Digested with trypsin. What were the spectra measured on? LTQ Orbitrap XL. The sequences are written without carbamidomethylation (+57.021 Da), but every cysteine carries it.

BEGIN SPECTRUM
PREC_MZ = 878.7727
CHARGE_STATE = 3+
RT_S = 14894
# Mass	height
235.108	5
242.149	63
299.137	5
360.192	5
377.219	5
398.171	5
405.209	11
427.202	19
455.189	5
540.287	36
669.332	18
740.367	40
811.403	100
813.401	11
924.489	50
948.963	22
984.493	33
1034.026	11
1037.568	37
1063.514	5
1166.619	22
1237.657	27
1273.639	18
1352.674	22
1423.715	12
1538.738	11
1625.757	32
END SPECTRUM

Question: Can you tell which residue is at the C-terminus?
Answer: Arginine, symbol R.

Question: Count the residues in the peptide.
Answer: 25 residues long.

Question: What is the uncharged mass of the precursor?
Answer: 2633.296 Da, obtained as 3 × (m/z − 1.00728).

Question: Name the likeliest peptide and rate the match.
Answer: GIAYYVAGTLSDADAELIAAELHDR, probability 99%

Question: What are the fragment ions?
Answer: y3 = 427.202 | y4 = 540.287 | y5 = 669.332 | y6 = 740.367 | y7 = 811.403 | y8 = 924.489 | y9 = 1037.568 | y10 = 1166.619 | y11 = 1237.657 | y12 = 1352.674 | y13 = 1423.715 | y14 = 1538.738 | y15 = 1625.757 | y15^2 = 813.401 | y18^2 = 948.963 | y19^2 = 984.493 | y20^2 = 1034.026 | b3 = 242.149 | b4 = 405.209 | a4 = 377.219 | AY internal = 235.108 | AYY internal = 398.171

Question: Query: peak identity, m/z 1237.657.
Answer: For m/z 1237.657, the assignment is y11: the last 11 residues (AELIAAELHDR), charge 1+.

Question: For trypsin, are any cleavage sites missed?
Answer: No site was missed.